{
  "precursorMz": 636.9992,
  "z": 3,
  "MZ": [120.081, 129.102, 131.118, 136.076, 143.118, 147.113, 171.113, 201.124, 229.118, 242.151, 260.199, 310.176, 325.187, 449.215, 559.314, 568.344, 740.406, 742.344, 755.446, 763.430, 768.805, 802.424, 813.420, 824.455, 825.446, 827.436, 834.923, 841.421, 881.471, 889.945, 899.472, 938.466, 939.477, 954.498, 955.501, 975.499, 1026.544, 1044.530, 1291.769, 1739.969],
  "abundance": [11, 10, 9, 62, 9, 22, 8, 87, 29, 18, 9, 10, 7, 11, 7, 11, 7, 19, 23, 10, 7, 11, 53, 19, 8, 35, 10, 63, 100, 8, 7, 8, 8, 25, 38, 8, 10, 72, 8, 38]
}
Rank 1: LQDDRNVLQSSM[+15.9949]FVIK
Match probability: 99%
Elemental formula: C82H137N23O27S; Matched intensity: 37%; Bonds covered: 8 of 15; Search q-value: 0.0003; Protein match: DNA repair protein RAD50 (LOC113498435, A0A7E5W0S4); Protein positions: 656-671; Organism: Trichoplusia ni; Order not fixed by the main ion series: L1-Q2, D3-N6, S11-V14
Annotation: 120.081 F immonium | 129.102 y1-H2O | 147.113 y1 | 242.151 b2 | 260.199 y2 | 740.406 y6 | 742.344 b6 | 813.420 a7 | 827.436 y7 | 841.421 b7 | 889.945 y15-NH3^2 | 938.466 y8-NH3 | 939.477 y8-NH3 M+1 | 954.498 b8 | 955.501 y8

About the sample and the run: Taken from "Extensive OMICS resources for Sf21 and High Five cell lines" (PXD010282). The study covers Spodoptera frugiperda and Trichoplusia ni. Sample conditions: strain: High Five; material: cells; extract: tryptic peptides, high pH reversed-phase prefractionated; method: MaxQuant Andromeda peak list, HCD FTMS. The proteins underwent trypsin digestion. Where isotope peaks gave a fragment's charge, it was converted to its singly charged m/z.